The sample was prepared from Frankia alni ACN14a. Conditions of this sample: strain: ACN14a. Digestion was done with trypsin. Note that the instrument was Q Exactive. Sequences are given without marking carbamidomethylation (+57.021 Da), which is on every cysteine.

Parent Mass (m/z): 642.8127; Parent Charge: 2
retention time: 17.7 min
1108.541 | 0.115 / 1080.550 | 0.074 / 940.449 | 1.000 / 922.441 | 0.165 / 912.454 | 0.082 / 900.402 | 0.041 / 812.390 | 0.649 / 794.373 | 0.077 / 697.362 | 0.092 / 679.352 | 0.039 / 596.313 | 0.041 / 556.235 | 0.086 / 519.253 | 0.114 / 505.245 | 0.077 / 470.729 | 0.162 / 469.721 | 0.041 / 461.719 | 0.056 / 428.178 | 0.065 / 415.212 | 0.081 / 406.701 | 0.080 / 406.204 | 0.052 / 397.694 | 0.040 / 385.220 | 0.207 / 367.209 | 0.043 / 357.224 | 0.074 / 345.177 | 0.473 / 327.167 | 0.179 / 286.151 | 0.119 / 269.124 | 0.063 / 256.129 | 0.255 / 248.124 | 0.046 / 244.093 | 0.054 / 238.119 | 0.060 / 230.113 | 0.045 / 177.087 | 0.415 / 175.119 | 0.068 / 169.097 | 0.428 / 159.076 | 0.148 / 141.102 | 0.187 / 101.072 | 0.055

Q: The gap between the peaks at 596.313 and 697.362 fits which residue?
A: Difference 101.049, in line with threonine (T) (residue mass 101.048).

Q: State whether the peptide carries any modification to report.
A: No, nothing to report.

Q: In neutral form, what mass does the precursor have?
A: 1283.611 Da, i.e. (m/z − 1.00728) × 2.

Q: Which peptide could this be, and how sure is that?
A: ERVPGGTDQPASA [0.99]

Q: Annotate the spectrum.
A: 101.072 imm Q; 141.102 internal-PA-CO; 159.076 y2-H2O; 169.097 internal-PA; 177.087 y2; 230.113 y3-H2O; 238.119 internal-PAS-H2O; 244.093 internal-DQ; 248.124 y3; 256.129 internal-PAS; 269.124 b2-NH3; 286.151 b2; 327.167 y4-H2O; 345.177 y4; 357.224 a3; 367.209 b3-H2O; 385.220 b3; 397.694 b8-H2O^2+; 406.701 b8^2+; 428.178 internal-PGGTD; 461.719 b9-H2O^2+; 470.729 b9^2+; 519.253 b10^2+; 556.235 internal-PGGTDQ; 596.313 b6; 679.352 b7-H2O; 697.362 b7; 794.373 b8-H2O; 812.390 b8; 900.402 y10; 912.454 a9; 922.441 b9-H2O; 940.449 b9; 1080.550 a11; 1108.541 b11